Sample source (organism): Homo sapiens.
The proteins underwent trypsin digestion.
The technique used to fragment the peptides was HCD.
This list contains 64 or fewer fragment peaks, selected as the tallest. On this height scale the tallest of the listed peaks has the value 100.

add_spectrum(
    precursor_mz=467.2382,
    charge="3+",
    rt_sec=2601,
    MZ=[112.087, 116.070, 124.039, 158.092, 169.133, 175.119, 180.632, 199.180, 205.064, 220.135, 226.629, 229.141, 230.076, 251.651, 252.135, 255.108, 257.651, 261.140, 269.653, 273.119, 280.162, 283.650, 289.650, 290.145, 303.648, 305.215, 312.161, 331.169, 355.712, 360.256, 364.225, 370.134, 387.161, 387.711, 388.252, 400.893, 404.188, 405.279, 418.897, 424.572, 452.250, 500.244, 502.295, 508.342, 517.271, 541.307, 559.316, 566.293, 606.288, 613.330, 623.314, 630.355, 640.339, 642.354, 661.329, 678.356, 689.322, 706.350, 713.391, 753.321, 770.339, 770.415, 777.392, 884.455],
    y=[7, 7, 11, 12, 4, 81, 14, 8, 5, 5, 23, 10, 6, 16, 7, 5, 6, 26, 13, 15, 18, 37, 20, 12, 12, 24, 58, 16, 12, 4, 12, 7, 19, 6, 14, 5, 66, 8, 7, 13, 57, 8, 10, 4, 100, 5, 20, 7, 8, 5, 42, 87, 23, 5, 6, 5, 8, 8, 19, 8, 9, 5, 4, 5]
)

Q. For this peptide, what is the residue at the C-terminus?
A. R, arginine.

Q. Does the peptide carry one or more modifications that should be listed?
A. Yes, a TMTpro tag on the N-terminus, oxidation on M1 and oxidation on M4.

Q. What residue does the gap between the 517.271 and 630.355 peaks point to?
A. The distance between the peaks is 113.084, which fits the residue mass of leucine or isoleucine (L/I), 113.084.

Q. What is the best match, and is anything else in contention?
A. [TMTpro]-M[Oxidation]NGM[Oxidation]LLNDR
Probability: 99%

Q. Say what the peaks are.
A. 517.271 is y4 | 630.355 is y5 | 175.119 is y1 | 404.188 is y3 | 452.250 is b1 | 623.314 is b3 | 305.215 is intact tag | 559.316 is b3-CH4SO | 387.161 is y3-NH3 | 713.391 is y6-CH4SO | 273.119 is y2-NH3 | 158.092 is y1-NH3 | 290.145 is y2 | 502.295 is b2-CH4SO | 706.350 is b4-CH4SO | 606.288 is b3-NH3 | 500.244 is y4-NH3 | 753.321 is b4-NH3 | 566.293 is b2 | 112.087 is immonium R-NH3 | 230.076 is internal ND | 205.064 is internal GM[Oxidation] | 613.330 is y5-NH3 | 884.455 is y8-CH4SO | 770.415 is y7-CH4SO | 777.392 is y6